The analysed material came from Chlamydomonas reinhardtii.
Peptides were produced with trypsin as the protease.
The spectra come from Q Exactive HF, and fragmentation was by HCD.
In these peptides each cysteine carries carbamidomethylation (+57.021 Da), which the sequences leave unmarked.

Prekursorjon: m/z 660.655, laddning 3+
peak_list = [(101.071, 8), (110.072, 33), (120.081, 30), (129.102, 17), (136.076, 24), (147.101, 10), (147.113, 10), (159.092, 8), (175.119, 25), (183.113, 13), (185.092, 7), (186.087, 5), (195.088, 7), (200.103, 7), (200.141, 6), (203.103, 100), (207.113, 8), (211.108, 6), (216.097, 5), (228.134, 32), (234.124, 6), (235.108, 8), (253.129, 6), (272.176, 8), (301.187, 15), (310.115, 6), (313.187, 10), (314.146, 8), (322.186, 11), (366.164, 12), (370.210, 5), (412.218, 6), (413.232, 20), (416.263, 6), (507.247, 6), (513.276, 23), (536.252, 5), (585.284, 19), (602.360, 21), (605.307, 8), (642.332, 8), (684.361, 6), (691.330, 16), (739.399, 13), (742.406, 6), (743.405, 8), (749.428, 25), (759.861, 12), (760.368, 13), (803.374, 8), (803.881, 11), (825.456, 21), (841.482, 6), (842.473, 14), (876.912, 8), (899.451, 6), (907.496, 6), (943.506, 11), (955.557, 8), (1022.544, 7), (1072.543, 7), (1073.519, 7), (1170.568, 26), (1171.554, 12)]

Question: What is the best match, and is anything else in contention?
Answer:
- LNFSHGDHEGHFSVLQR	99%

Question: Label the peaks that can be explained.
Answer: {"y1": 175.119, "y3": 416.263, "y5": 602.360, "y6": 749.428, "y8": 943.506, "y9": 1072.543, "y10++": 605.307, "y12++": 691.330, "y13++": 759.861, "y14++": 803.374, "y15++": 876.912, "b2": 228.134, "b2-NH3": 211.108, "a2": 200.141, "internal-HGD": 310.115, "imm. Q": 101.071, "imm. H": 110.072, "imm. F": 120.081, "y13++ 13C": 760.368, "y14++ 13C": 803.881}

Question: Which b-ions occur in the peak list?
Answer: b2.